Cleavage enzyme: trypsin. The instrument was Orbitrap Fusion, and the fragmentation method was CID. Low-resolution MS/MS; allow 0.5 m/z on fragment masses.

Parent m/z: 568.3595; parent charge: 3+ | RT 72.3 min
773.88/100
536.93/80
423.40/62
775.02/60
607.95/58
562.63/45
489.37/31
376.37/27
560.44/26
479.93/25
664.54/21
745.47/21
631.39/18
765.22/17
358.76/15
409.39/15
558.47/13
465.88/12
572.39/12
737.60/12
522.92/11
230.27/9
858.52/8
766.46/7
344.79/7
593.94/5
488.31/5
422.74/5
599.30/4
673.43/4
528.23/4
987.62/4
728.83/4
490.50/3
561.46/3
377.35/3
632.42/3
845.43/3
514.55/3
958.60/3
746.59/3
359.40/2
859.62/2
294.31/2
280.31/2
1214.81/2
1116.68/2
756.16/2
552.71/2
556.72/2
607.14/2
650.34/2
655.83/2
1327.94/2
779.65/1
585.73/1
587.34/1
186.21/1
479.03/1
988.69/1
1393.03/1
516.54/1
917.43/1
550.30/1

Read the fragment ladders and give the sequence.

Precursor record: m/z 568.3595 | charge 3+ | neutral mass 1702.057 Da.

y ladder from the C-terminus, baseline water + proton = 19.018:
y1 376.37: +357.35 = K(+229.16)
y2 489.37: +113.00 = L/I
y3 560.44: +71.07 = A
y4 631.39: +70.95 = A
y5 745.47: +114.08 = N
y6 858.52: +113.05 = L/I
y7 987.62: +129.10 = E
y8 1116.68: +129.06 = E
The whole peptide (MH+) lies 586.38 above the last y ion, matching K(+229.16) with the terminal +229.16

From the N-terminus, the b series, with one proton (1.007) as its origin:
b? 845.43: +844.42 = a gap, not read here
b? 958.60: +113.17 = L/I
b? 1214.81: +256.21 = perhaps Q + Q
Step from the last b ion to MH+ less water: 470.24 = possibly K(+229.16) + L/I (order not shown)

The peptide that matches is [TMT6plex]-K[TMT6plex]EEINAAIK[TMT6plex], with a calculated mass of 1702.060 Da. The mass differences alone cannot distinguish L from I.

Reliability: 99%
What each peak is: 536.93: b5++ | 423.40: b3++ | 607.95: b7++ | 562.63: parent-H2O+++ | 489.37: y2 | 376.37: y1 | 560.44: y3 | 479.93: b4++ | 664.54: b8++ | 745.47: y5 | 631.39: y4 | 358.76: b2++ | 572.39: b6++ | 858.52: y6 | 987.62: y7 | 490.50: y2 iso1 | 561.46: y3 iso1 | 377.35: y1 iso1 | 632.42: y4 iso1 | 845.43: b3 | 958.60: b4 | 746.59: y5 iso1 | 859.62: y6 iso1 | 294.31: b1++ | 1214.81: b7 | 1116.68: y8 | 988.69: y7 iso1